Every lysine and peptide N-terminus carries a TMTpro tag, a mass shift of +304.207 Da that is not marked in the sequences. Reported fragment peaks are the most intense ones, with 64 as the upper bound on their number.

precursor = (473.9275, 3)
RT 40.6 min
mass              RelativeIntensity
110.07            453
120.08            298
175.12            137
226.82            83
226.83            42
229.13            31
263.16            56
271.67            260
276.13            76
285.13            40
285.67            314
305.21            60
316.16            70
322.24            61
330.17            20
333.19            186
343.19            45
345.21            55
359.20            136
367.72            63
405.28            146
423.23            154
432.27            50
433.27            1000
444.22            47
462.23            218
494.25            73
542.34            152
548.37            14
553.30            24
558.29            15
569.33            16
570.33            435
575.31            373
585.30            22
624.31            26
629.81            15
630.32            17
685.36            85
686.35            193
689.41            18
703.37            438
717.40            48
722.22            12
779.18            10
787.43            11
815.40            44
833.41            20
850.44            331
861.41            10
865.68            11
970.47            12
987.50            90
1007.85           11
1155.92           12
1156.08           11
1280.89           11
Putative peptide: QHFQIESAR
Estimated confidence: almost certain
Mods: only the fixed ones | Formula: C56[13C]7H99N17[15N]2O18 | Matched intensity: 86% | Bond coverage: 7 of 8 | From protein: 6-carboxy-5,6,7,8-tetrahydropterin synthase (ygcM, Q6MLY9) | Neutral mass: 1418.761 Da
Identified fragments: 110.07 is H immonium, 120.08 is F immonium, 175.12 is y1, 229.13 is y2-NH3, 276.13 is internal FQ, 285.13 is internal HF, 285.67 is b2^2, 305.21 is whole tag, 316.16 is y3-NH3, 330.17 is internal IES, 333.19 is y3, 343.19 is y6-H2O^2, 359.20 is b3^2, 405.28 is a1, 423.23 is b4^2, 433.27 is b1, 444.22 is y4-H2O, 462.23 is y4, 494.25 is y8^2, 542.34 is a2, 553.30 is b2-NH3, 558.29 is y5-NH3, 570.33 is b2, 575.31 is y5, 685.36 is y6-H2O, 686.35 is y6-NH3, 689.41 is a3, 703.37 is y6, 717.40 is b3, 833.41 is y7-NH3, 850.44 is y7, 970.47 is y8-NH3, 987.50 is y8

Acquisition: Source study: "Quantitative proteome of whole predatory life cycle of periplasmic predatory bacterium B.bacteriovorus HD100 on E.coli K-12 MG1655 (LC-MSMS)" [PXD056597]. In terms of species, the sample is from Bdellovibrio bacteriovorus HD100. Protease: trypsin. Tandem mass spectra were obtained on Orbitrap Fusion Lumos.